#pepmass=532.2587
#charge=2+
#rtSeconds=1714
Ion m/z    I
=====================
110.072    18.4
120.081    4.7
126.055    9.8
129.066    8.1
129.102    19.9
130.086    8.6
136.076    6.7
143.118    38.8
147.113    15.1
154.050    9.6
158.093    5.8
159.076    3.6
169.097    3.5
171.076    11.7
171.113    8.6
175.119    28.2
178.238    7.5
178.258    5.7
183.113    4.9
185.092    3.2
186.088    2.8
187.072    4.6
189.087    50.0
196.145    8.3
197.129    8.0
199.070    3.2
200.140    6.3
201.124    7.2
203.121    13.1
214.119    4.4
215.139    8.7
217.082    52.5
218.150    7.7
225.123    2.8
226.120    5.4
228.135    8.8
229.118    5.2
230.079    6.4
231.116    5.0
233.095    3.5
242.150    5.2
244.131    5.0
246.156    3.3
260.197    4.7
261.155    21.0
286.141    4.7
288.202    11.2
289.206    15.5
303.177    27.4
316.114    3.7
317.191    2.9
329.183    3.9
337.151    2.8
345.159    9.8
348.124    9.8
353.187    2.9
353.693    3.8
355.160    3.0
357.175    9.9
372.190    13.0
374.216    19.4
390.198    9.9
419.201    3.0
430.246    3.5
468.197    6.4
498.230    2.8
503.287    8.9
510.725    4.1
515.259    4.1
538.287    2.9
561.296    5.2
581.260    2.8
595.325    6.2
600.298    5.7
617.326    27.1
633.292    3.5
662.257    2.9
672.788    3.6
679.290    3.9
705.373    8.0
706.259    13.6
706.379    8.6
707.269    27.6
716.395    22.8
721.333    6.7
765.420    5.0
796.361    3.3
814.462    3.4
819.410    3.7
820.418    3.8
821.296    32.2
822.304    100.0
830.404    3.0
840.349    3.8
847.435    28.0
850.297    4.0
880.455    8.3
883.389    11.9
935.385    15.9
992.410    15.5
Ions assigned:
217.082	b(2)
189.087	a(2)
847.435	y(7)
617.326	y(5)
716.395	y(6)
261.155	y(2)
129.102	y(1)-H2O
147.113	y(1)
372.190	y(3)-H2O
357.175	int(NLE)
390.198	y(3)
345.159	int(MVN)
348.124	b(3)
503.287	y(4)
130.086	y(1)-NH3
600.298	y(5)-NH3
244.131	y(2)-NH3
199.070	b(2)-H2O
830.404	y(7)-NH3
Candidate: SEMVNLENK (prob. 99%)
Modifications: none; Theoretical neutral mass: 1062.5016 Da; Precursor mass error: +1.2 ppm; Intensity explained: 31%; Bonds covered: 7 of 8

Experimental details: This sample is of Moorella thermoacetica ATCC 39073 origin. Experimental condition: strain: ATCC 39073. Digested with trypsin. Fragment spectra were generated by HCD and measured on Orbitrap Fusion Lumos.